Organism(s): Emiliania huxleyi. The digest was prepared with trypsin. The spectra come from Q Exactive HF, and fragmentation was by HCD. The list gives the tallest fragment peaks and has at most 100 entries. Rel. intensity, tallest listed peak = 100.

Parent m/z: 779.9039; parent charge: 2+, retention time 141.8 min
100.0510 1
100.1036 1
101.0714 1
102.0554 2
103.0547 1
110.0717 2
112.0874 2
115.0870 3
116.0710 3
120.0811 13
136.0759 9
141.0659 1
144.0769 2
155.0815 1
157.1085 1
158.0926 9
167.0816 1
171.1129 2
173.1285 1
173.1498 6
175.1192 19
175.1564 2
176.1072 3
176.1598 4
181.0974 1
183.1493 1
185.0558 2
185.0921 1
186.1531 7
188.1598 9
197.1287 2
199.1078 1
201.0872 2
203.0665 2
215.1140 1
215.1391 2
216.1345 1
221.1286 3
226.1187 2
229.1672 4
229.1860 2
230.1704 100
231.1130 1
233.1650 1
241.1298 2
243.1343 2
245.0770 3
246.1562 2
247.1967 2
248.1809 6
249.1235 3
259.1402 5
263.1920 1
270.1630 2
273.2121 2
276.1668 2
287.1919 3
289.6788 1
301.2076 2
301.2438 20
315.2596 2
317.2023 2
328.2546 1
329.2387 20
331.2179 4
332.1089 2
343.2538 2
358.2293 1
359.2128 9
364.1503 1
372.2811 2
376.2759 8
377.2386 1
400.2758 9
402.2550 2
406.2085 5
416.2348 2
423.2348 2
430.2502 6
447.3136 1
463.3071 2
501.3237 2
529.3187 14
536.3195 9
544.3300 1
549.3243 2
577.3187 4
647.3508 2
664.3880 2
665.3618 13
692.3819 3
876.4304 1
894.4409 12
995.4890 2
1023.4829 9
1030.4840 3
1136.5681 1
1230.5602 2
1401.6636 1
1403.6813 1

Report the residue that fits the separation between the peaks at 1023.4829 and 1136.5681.
Gap 113.0852: leucine or isoleucine (L/I), residue mass 113.0841.

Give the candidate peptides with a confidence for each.
(tmt)-VAEYSDEIFTR
Certainty: confident, 99%

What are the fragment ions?
102.0554,Imm-E
112.0874,Imm-R-NH3
120.0811,Imm-F
136.0759,Imm-Y
157.1085,y(1)-H2O
158.0926,y(1)-NH3
175.1192,y(1)
185.0558,internal SD-H2O
201.0872,internal AE
203.0665,internal SD
215.1391,internal EI-CO
221.1286,internal FT-CO
230.1704,cleaved tag
231.1130,internal FT-H2O
243.1343,internal EI
245.0770,internal DE
249.1235,internal FT
259.1402,y(2)-NH3
276.1668,y(2)
301.2438,a(1)
329.2387,b(1)
332.1089,internal SDE
364.1503,internal AEY
372.2811,a(2)
400.2758,b(2)
406.2085,y(3)-NH3
423.2348,y(3)
501.3237,a(3)
529.3187,b(3)
536.3195,y(4)
647.3508,y(5)-H2O
664.3880,a(4)
665.3618,y(5)
692.3819,b(4)
876.4304,b(6)-H2O
894.4409,b(6)
995.4890,a(7)
1023.4829,b(7)
1030.4840,y(8)
1136.5681,b(8)
1230.5602,y(10)

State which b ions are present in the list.
b1, b2, b3, b4, b6, b7 and b8.

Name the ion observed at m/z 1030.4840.
The peak at m/z 1030.4840 is assigned to y(8), which represents the last 8 residues (YSDEIFTR), charge 1+.